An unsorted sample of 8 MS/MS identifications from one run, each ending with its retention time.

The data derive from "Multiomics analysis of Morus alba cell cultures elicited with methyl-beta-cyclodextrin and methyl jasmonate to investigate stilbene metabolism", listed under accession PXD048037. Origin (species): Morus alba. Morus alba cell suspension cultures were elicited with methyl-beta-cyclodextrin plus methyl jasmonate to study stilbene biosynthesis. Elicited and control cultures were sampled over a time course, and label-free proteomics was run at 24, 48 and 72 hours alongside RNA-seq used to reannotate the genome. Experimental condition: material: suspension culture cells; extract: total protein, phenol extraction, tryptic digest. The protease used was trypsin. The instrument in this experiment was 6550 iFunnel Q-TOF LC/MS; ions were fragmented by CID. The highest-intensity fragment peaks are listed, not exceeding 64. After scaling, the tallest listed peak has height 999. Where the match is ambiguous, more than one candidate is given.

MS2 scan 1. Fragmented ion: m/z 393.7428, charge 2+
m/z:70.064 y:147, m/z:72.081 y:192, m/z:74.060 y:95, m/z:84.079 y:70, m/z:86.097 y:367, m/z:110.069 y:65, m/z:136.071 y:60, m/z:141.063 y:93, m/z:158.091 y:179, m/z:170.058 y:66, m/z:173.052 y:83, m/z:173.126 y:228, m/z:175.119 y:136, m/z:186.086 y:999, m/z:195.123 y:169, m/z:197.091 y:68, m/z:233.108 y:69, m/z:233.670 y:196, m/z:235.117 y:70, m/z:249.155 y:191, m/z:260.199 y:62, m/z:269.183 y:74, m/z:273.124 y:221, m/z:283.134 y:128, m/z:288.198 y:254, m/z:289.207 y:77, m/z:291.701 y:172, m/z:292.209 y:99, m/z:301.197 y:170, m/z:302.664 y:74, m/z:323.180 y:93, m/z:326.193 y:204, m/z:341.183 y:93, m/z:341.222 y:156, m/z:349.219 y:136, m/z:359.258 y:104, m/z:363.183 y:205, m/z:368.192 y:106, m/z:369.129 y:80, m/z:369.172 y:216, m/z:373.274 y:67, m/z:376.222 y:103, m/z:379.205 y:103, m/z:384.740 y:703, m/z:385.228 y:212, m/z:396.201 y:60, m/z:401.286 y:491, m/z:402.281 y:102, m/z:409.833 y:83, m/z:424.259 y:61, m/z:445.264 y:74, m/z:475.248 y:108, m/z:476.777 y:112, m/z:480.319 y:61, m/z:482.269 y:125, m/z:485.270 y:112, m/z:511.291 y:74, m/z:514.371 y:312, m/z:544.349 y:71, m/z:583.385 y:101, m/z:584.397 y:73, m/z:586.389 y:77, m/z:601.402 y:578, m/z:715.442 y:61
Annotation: 175.119 = y1 +R | 288.198 = y2 +L | 401.286 = y3 +I | 514.371 = y4 +L | 601.402 = y5 +S | 715.442 = y6 +N | 186.086 = b2 +AN | 273.124 = b3 +S | 583.385 = y5-H2O | 349.219 = y6-H2O(2+) | 368.192 = b4-H2O | 369.172 = b4-NH3 | 158.091 = a2 | 384.740 = precursor-H2O(2+) | 385.228 = precursor-NH3(2+) | 86.097 = imm(L/I)
Rank 1: ANSLILR - good
Recorded at 32.5 min

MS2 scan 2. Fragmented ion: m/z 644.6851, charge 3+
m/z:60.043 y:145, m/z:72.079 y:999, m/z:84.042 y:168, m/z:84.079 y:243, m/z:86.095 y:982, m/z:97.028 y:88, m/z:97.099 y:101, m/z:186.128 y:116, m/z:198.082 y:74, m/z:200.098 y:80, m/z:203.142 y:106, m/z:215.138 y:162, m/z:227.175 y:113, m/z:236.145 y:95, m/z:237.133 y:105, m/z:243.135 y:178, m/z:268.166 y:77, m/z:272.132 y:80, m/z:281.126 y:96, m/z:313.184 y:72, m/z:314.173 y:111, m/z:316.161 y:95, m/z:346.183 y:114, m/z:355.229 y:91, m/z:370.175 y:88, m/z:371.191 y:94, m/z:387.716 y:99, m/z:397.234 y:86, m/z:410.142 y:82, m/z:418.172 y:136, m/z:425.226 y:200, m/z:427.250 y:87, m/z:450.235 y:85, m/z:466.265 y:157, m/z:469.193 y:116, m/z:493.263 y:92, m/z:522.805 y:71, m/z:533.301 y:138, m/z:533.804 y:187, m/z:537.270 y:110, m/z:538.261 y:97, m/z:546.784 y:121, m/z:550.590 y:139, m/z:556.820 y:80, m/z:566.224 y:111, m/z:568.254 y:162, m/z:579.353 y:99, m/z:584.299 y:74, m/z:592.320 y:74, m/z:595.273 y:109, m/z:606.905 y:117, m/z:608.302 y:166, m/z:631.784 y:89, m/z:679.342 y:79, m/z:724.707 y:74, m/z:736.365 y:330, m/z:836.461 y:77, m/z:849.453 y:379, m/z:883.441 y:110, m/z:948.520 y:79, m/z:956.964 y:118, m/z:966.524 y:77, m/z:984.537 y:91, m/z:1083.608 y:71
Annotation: 450.235 = y4 | 537.270 = y5 +S | 608.302 = y6 +A | 679.342 = y7 +A | 736.365 = y8 +G | 849.453 = y9 +L | 425.226 = y9(2+) | 948.520 = y10 +V | 243.135 = b2 +EL | 314.173 = b3 +A | 427.250 = b4 +L | 984.537 = b10 | 1083.608 = b11 +V | 836.461 = y18-H2O(2+) | 466.265 = b5-H2O | 579.353 = b6-H2O | 966.524 = b10-H2O | 215.138 = a2 | 313.184 = internal LGAA | 72.079 = imm(V) | 86.095 = imm(L/I)
Rank 1: ELALGLASQTVLGAASMATK - firm
Recorded at 88.0 min

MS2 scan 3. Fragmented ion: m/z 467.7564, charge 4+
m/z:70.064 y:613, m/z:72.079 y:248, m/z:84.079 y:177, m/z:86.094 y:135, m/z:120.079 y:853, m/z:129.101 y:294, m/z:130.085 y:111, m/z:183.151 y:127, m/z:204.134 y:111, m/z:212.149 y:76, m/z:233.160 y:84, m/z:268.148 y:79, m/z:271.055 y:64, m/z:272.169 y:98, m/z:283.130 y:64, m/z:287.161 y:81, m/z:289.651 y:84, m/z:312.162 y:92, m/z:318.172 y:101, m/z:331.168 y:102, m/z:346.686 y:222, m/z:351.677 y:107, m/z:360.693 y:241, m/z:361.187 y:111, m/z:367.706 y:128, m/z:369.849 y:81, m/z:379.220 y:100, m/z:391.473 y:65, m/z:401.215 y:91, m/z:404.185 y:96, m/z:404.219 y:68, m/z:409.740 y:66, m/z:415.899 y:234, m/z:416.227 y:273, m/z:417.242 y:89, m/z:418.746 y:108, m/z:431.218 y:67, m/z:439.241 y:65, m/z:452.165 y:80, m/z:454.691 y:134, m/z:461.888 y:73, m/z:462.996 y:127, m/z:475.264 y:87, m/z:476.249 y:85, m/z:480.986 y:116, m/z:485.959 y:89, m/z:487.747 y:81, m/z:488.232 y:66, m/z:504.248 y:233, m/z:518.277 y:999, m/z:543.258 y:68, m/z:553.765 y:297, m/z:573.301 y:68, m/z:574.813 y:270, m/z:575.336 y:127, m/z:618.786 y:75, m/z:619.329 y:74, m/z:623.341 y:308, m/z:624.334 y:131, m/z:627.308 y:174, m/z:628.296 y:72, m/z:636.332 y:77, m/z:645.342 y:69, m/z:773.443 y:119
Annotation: 204.134 = y2 +GK | 318.172 = y3 +N | 417.242 = y4 +V | 773.443 = y7 +KVE | 518.277 = y9(2+) +FD | 574.813 = y10(2+) +I | 623.341 = y11(2+) +P | 415.899 = y11(3+) | 476.249 = b4 | 312.162 = b5(2+) +F | 360.693 = b6(2+) +P | 129.101 = y1-H2O | 130.085 = y1-NH3 | 70.064 = imm(P) | 72.079 = imm(V) | 86.094 = imm(L/I) | 120.079 = imm(F)
Rank 1: FKAEFPIFDKVEVNGK - firm
Recorded at 67.0 min

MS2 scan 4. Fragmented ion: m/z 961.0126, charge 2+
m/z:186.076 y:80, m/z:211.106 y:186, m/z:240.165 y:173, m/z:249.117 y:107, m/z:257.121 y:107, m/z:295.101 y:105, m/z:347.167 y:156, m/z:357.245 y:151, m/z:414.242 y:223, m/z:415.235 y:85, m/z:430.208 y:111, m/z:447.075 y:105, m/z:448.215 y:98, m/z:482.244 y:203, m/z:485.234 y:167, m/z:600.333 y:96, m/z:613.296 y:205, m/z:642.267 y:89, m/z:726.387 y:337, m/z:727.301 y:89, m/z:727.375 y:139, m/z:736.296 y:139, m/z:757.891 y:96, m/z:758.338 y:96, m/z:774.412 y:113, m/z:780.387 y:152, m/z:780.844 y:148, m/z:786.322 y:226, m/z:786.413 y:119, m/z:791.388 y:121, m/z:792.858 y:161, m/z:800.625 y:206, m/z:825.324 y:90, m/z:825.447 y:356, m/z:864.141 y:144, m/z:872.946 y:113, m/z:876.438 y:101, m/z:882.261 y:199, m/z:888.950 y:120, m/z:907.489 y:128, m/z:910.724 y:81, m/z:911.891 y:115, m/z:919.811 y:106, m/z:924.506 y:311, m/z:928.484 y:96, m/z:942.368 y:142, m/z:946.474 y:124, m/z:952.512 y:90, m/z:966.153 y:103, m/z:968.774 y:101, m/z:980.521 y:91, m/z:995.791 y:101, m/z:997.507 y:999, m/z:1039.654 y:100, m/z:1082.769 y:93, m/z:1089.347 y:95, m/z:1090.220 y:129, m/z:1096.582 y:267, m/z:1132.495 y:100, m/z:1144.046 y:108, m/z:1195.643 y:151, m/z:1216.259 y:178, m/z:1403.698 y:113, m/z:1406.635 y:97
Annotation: 357.245 = y3 +PLK | 600.333 = y5 +DQ | 786.413 = y6 +W | 997.507 = y8 +PN | 1096.582 = y9 +V | 1195.643 = y10 +V | 485.234 = b4 | 613.296 = b5 +Q | 726.387 = b6 +L | 825.447 = b7 +V | 924.506 = b8 +V | 774.412 = y13-NH3(2+) | 211.106 = b2-H2O | 907.489 = b8-NH3 | 952.512 = precursor-NH3(2+)
Rank 1: DIQQQLVVPNWDQPLK - firm
Recorded at 74.3 min

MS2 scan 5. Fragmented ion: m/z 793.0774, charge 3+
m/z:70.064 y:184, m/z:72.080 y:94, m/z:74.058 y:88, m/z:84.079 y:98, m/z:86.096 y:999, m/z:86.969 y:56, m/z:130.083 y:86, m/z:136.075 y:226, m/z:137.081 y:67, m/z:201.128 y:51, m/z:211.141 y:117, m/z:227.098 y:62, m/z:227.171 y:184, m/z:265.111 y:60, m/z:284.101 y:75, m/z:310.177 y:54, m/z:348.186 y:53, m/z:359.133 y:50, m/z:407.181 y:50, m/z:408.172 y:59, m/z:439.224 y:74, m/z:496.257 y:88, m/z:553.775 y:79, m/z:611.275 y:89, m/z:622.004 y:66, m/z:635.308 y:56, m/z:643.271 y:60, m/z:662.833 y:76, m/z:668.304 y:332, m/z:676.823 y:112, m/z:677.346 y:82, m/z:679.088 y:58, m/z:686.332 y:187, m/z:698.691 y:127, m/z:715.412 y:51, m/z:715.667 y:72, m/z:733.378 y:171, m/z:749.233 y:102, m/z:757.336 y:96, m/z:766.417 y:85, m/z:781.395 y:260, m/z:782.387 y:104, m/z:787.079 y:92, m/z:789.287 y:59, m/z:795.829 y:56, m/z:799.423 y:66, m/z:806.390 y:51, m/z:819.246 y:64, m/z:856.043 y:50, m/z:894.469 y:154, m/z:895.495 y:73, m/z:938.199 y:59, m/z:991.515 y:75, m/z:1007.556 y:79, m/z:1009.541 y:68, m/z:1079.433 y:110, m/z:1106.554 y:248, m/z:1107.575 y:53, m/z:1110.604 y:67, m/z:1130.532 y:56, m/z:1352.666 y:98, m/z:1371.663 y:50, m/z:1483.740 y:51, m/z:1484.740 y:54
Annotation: 310.177 = y2 +YK | 496.257 = y3 +W | 611.275 = y4 +D | 668.304 = y5 +G | 781.395 = y6 +I | 894.469 = y7 +L | 1007.556 = y8 +I | 211.141 = b2 +IP | 766.417 = b7 | 991.515 = b10 +PAG | 1106.554 = b11 +D | 1483.740 = b14 +YTI | 439.224 = y7-NH3(2+) | 1352.666 = b13-H2O | 787.079 = precursor-H2O(3+) | 359.133 = internal GDW | 70.064 = imm(P) | 72.080 = imm(V) | 86.096 = imm(L/I) | 136.075 = imm(Y) | 1484.740 = b14 13C
Rank 1: IPVPFPDPAGDYTILIGDWYK - firm
Recorded at 108.7 min

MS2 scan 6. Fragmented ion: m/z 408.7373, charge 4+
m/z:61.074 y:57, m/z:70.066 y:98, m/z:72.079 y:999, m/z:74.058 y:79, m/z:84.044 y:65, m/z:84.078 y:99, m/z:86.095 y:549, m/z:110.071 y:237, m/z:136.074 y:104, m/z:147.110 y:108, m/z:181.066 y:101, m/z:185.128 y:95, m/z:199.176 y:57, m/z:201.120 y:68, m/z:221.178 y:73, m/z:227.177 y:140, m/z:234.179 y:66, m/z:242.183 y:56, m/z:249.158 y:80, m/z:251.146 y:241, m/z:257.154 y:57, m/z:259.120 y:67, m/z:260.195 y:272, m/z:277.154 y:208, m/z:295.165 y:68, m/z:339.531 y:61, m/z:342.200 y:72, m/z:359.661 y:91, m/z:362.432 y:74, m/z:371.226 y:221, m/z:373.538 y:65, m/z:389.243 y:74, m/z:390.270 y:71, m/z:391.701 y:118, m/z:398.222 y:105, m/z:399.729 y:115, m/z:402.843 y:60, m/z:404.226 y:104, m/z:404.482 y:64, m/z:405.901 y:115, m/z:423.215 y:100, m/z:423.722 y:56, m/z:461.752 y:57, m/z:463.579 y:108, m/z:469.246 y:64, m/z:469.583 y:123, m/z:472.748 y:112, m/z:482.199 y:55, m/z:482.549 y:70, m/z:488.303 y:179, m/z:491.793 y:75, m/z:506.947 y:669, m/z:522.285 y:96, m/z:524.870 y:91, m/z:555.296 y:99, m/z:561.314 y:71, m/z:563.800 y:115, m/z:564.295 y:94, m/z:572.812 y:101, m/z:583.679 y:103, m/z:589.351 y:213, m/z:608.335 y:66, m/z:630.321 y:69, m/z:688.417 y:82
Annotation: 147.110 = y1 +K | 260.195 = y2 +L | 389.243 = y3 +E | 488.303 = y4 +V | 589.351 = y5 +T | 688.417 = y6 +V | 469.246 = y13(3+) | 506.947 = y14(3+) +L | 227.177 = b2 +LL | 423.215 = b8(2+) | 472.748 = b9(2+) +V | 522.285 = b10(2+) +V | 572.812 = b11(2+) +T | 242.183 = y2-H2O | 371.226 = y3-H2O | 561.314 = y11-H2O(2+) | 563.800 = b11-H2O(2+) | 199.176 = a2 | 404.226 = precursor-H2O(4+) | 404.482 = precursor-NH3(4+) | 201.120 = internal VT | 342.200 = internal VEL | 72.079 = imm(V) | 84.044 = imm(E-H2O) | 86.095 = imm(L/I) | 110.071 = imm(H)
Rank 1: LLHESAGHVVTVELK - good
Recorded at 42.0 min

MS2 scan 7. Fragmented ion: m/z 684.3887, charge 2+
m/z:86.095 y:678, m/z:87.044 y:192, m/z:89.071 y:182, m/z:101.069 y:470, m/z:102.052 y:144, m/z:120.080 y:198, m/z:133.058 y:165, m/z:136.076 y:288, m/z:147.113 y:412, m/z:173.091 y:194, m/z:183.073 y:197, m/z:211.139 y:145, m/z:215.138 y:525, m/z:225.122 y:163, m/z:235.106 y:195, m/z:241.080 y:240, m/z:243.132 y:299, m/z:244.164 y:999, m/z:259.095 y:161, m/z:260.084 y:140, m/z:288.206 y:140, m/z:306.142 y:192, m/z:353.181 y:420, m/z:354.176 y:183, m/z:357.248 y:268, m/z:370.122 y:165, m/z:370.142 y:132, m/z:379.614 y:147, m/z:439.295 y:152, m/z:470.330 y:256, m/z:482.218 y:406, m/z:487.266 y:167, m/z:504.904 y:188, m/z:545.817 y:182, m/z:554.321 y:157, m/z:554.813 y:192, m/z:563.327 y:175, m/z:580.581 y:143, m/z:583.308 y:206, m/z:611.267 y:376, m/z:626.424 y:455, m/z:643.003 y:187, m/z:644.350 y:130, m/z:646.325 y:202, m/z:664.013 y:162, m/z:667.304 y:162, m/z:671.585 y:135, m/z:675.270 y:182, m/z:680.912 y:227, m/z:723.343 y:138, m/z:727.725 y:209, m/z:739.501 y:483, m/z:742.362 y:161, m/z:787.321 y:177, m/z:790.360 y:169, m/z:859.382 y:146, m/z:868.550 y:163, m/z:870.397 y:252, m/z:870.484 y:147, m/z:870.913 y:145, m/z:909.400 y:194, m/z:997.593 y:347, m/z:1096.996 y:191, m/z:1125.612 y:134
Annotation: 147.113 = y1 +K | 244.164 = y2 +P | 357.248 = y3 +L | 470.330 = y4 +I | 626.424 = y6 +GV | 739.501 = y7 +L | 868.550 = y8 +E | 997.593 = y9 +E | 563.327 = y10(2+) +Q | 243.132 = b2 +EL | 742.362 = b6 | 554.321 = y10-H2O(2+) | 554.813 = y10-NH3(2+) | 225.122 = b2-H2O | 353.181 = b3-H2O | 482.218 = b4-H2O | 611.267 = b5-H2O | 215.138 = a2 | 86.095 = imm(L/I) | 101.069 = imm(Q)
Rank 1: ELQEELGVILPK - good
Recorded at 70.3 min

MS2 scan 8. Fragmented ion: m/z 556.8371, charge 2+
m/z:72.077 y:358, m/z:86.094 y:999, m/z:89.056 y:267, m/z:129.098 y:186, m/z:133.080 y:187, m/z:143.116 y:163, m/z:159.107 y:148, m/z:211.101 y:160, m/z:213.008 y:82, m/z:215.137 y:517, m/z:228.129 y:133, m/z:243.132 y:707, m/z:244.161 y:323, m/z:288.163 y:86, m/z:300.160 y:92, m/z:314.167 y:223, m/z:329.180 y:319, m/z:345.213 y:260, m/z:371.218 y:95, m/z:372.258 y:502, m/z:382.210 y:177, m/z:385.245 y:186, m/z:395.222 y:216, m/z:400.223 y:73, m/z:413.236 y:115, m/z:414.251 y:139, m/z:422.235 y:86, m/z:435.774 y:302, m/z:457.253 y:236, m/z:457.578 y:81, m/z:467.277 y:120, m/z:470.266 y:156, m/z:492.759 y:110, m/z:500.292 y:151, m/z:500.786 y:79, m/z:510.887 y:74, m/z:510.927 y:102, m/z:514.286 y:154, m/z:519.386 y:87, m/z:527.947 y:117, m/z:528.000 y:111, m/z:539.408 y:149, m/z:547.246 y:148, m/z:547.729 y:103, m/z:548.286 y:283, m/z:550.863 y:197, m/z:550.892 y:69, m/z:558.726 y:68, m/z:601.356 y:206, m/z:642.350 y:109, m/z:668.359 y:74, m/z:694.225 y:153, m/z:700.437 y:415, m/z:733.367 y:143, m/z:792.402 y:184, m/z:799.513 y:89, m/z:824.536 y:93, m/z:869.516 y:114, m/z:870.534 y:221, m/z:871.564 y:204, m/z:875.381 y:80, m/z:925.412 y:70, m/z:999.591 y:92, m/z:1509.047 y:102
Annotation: 244.161 = y2 +PK | 372.258 = y3 +K | 601.356 = y5 +QT | 700.437 = y6 +V | 799.513 = y7 +V | 870.534 = y8 +A | 435.774 = y8(2+) | 999.591 = y9 +E | 500.292 = y9(2+) | 243.132 = b2 +IE | 314.167 = b3 +A | 413.236 = b4 +V | 869.516 = b8 | 395.222 = b4-H2O | 215.137 = a2 | 385.245 = a4 | 329.180 = internal VQT | 86.094 = imm(L/I)
Rank 1: IEAVVQTKPK - firm
Recorded at 18.9 min